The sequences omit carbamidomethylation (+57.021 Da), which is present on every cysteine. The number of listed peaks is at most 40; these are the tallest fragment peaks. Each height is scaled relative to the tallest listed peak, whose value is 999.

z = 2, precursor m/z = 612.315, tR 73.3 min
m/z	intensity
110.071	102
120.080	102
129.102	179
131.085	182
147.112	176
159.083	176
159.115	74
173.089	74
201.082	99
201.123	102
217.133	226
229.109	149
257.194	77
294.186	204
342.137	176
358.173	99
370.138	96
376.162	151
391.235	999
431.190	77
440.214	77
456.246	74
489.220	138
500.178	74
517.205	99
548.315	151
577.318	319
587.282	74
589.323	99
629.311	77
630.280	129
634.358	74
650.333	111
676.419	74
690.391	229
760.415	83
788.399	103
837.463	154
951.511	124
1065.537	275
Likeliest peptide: SANNFLWPFK
Match probability: 0.99
Calculated monoisotopic mass: 1222.6135 Da; Bond coverage: 8 of 9; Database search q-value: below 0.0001; Source protein: Large ribosomal subunit protein uL30 (LOC109111823, A0A8C2L650); Protein positions: 227-236
Matched peaks: y1 147.112, y2 294.186, y3 391.235, y4 577.318, y5 690.391, y6 837.463, y7 951.511, y8 1065.537, y1-H2O 129.102, b4-NH3 370.138, b5-NH3 517.205, b6-H2O 629.311, b6-NH3 630.280, int NNF 376.162, Imm-F 120.080

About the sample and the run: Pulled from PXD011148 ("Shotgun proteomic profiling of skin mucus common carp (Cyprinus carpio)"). Organism: Cyprinus carpio. Recorded for this sample: material: skin mucus; treatment: Ichthyophthirius multifiliis exposure by cohabitation; time: 1 day post-exposure; group: exposed 1 day. Proteins were proteolysed with trypsin. Instrument: TripleTOF 5600.